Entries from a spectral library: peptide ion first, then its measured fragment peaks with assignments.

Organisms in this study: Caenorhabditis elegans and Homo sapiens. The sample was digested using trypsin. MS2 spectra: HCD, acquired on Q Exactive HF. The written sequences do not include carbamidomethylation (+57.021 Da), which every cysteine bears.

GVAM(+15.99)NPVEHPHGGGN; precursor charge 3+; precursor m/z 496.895
110.072	174	H immonium
115.087	46	?
127.087	39	?
128.071	45	?
129.102	999	a2
130.065	71	?
130.087	66	?
131.082	37	?
133.061	95	y1
136.076	89	?
138.055	262	?
143.082	47	?
147.113	133	?
155.082	75	?
157.097	274	b2
159.076	37	?
169.098	46	?
169.133	59	?
175.120	116	?
185.092	34	?
185.129	42	?
190.083	35	y2
201.123	51	?
202.053	127	?
212.104	36	internal NP
216.099	47	?
217.062	43	?
219.080	145	internal AM(+15.99)
228.134	68	b3
232.140	54	?
235.120	76	internal HP
240.136	59	?
244.093	38	?
262.085	63	internal M(+15.99)N
267.109	34	internal EH
269.129	44	?
269.139	51	?
270.121	89	?
311.172	41	b4-CH4SO
333.122	74	internal AM(+15.99)N
354.169	32	?
360.200	37	?
365.147	34	?
383.154	45	?
441.182	86	y5
451.170	37	?
461.249	68	?
479.226	46	?
487.229	44	?
487.730	152	?
492.220	54	y10-NH3^2
500.735	108	y10^2
520.227	34	?
521.213	52	y6-NH3
538.237	202	y6
558.260	35	?
562.297	61	?
675.298	40	y7
677.325	113	?
786.323	42	y8-H2O
804.339	70	y8
983.438	32	y10-NH3
1000.461	106	y10
1114.502	38	y11
Confidence in the match: 99%

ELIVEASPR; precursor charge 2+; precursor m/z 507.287
72.081	395	V immonium
74.061	80	?
84.045	164	E-H2O immonium
84.081	269	?
86.097	999	L/I immonium
87.056	78	?
88.040	43	?
101.071	96	?
102.055	159	a1
110.072	173	?
112.087	46	R-NH3 immonium
115.087	51	?
120.081	503	?
128.071	39	?
129.066	42	?
129.103	325	?
130.087	194	?
136.076	253	?
141.066	42	internal AS-H2O
141.102	46	?
143.118	56	?
147.113	313	?
155.081	42	?
157.133	59	?
158.092	50	y1-NH3
159.076	62	internal AS
169.097	56	?
171.113	37	?
173.093	76	?
173.129	282	?
175.119	208	y1
183.113	61	?
183.149	46	?
185.129	47	?
185.165	191	internal IV-CO
186.088	53	?
187.108	40	?
187.144	79	?
197.129	112	?
201.124	122	internal VE-CO
212.103	40	?
213.123	47	?
213.159	59	internal IV
215.139	377	a2
217.098	35	?
221.129	34	?
225.123	45	b2-H2O
226.119	39	?
229.118	58	internal VE
243.134	254	b2
244.094	35	?
245.093	44	?
255.145	82	y2-NH3
260.196	49	?
262.118	57	?
272.172	54	y2
302.719	43	?
338.207	61	b3-H2O
377.102	46	?
430.242	194	y4
559.283	290	y5
658.352	311	y6
771.433	124	y7
814.376	42	?
Confidence in the match: 99%